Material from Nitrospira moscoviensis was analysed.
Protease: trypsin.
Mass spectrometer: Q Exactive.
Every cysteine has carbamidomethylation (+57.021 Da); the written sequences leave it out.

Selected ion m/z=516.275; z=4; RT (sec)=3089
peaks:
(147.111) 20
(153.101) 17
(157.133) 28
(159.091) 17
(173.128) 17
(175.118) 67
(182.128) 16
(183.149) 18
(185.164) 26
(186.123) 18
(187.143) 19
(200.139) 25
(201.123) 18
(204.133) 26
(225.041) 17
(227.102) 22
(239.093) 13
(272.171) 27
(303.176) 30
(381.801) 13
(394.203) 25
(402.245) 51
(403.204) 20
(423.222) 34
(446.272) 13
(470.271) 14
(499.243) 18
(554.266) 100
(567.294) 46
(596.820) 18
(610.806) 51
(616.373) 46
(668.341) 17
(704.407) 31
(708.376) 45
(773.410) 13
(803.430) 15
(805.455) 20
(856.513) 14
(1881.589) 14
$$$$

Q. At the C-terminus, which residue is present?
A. Arginine, i.e. R.

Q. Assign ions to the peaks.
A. y1 +R (175.118), y2 +Q (303.176), y3 +V (402.245), y5 +TL (616.373), b4 (470.271), b6 +TH (708.376), b7++ +H (423.222), b9++ +FD (554.266), b10++ +L (610.806), PE internal (227.102)

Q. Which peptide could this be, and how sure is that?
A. RLAETHHFDLPETLVQR (near certain)

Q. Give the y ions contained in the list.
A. y1, y2, y3 and y5.

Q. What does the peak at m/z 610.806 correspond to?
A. It is b10++ at m/z 610.806: the first 10 residues (RLAETHHFDL), charge 2+.

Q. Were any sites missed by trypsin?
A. Total missed: 1 (after R1).

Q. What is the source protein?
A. Trigger factor (tig, A0A0K2G6S9), residues 303 to 319.